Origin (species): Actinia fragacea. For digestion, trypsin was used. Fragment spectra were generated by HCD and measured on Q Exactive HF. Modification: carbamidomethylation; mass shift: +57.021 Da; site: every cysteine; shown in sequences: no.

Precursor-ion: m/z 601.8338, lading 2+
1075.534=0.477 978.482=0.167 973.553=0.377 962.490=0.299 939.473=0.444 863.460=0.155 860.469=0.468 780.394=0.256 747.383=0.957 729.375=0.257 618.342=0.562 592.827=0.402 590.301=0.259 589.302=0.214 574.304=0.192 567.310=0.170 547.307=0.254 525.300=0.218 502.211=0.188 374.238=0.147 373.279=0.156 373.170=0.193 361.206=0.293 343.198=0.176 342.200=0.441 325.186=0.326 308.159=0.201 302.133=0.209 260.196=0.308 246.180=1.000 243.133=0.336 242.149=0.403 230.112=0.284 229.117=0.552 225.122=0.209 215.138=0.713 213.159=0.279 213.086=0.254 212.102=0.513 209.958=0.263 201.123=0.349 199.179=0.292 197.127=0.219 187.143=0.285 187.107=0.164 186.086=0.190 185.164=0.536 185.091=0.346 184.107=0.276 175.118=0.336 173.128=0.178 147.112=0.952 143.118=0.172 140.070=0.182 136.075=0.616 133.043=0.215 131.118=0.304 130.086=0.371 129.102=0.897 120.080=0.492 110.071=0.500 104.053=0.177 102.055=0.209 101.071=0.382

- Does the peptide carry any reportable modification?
  Nope.

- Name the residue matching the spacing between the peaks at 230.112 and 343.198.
  Delta = 113.086; match: leucine or isoleucine (L/I) (residue mass 113.084).

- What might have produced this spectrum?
  QTLIEASVDVK
Confidence: high, 99%
Close rivals: n/a

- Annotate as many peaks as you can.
  147.112 y1, 246.180 y2, 361.206 y3, 547.307 y5, 618.342 y6, 747.383 y7, 860.469 y8, 973.553 y9, 230.112 b2, 343.198 b3, 129.102 y1-H2O, 130.086 y1-NH3, 729.375 y7-H2O, 212.102 b2-H2O, 213.086 b2-NH3, 325.186 b3-H2O, 567.310 b5-H2O, 939.473 b9-H2O, 101.071 a1, 592.827 prec-H2O²⁺, 302.133 int(SVD), 373.170 int(ASVD), 102.055 imm(E)